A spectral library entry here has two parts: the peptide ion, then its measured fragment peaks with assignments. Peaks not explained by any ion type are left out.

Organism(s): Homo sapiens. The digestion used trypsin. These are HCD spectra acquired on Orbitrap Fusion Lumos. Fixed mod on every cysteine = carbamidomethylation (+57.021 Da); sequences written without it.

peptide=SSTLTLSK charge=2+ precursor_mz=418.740
129.102   0.133 <y1-H2O>
130.086   0.079 <y1-NH3>
147.076   0.488 <a2>
147.113   0.148 <y1>
157.061   0.057 <b2-H2O>
161.092   0.033 <int. ST-CO>
171.076   0.034 <int. ST-H2O>
175.071   0.440 <b2>
187.144   0.513 <int. TL-CO>
189.087   0.041 <int. ST>
197.129   0.111 <int. TL-H2O>
201.123   0.029 <int. LS>
215.139   0.270 <int. TL>
216.134   0.118 <y2-H2O>
234.145   0.544 <y2>
258.109   0.216 <b3-H2O>
276.119   0.035 <b3>
284.161   0.105 <int. STL-H2O>
298.177   0.120 <int. TLT-H2O>
302.171   0.048 <int. STL>
316.187   0.104 <int. TLT>
322.703   0.854 <y6-H2O^2>
331.708   0.099 <y6^2>
347.229   0.243 <y3>
366.219   0.033 <y7-H2O^2>
371.193   0.035 <b4-H2O>
409.735   0.231 <prec-H2O^2>
430.267   0.038 <y4-H2O>
448.277   0.617 <y4>
543.351   0.053 <y5-H2O>
561.361   0.508 <y5>
644.398   0.067 <y6-H2O>
662.409   1.000 <y6>
731.430   0.038 <y7-H2O>
749.440   0.155 <y7>
Match confidence: high, 99%